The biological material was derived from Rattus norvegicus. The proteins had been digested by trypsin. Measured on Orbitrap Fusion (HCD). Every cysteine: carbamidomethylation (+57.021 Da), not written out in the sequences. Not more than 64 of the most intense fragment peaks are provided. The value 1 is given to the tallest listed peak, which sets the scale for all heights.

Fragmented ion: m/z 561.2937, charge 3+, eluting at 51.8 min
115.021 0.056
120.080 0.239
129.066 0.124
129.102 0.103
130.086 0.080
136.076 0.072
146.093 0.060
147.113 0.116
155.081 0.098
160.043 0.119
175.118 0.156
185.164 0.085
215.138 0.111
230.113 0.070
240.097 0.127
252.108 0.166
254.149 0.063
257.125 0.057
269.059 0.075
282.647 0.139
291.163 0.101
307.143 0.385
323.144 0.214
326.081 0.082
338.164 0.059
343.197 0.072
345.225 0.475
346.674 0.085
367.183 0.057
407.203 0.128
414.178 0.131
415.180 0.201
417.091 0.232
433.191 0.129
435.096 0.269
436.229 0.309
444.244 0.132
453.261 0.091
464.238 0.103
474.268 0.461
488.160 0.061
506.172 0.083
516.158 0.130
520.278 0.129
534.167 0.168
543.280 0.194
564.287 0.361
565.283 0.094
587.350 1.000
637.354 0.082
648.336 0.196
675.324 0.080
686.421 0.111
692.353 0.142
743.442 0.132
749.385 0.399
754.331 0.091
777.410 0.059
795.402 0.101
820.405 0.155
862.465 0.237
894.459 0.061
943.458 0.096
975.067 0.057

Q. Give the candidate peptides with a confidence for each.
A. NHALQQQLTQLMEK
Posterior probability: 0.99
Alternatives: none

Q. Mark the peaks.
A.
129.102  y1-H2O
130.086  y1-NH3
147.113  y1
252.108  b2
282.647  b5²⁺
323.144  b3
338.164  b6-NH3²⁺
343.197  internal QLT
346.674  b6²⁺
436.229  b4
520.278  y4
564.287  b5
648.336  y5
675.324  b6-NH3
692.353  b6
749.385  y6
820.405  b7
862.465  y7

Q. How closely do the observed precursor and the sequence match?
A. From the calculated m/z, 561.2945, an error of -1.5 ppm follows.

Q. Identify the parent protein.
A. Early endosome antigen 1 (Eea1, A0A8I6AIN6), residues 717 to 730.

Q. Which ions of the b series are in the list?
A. b2, b3, b4, b5, b6 and b7.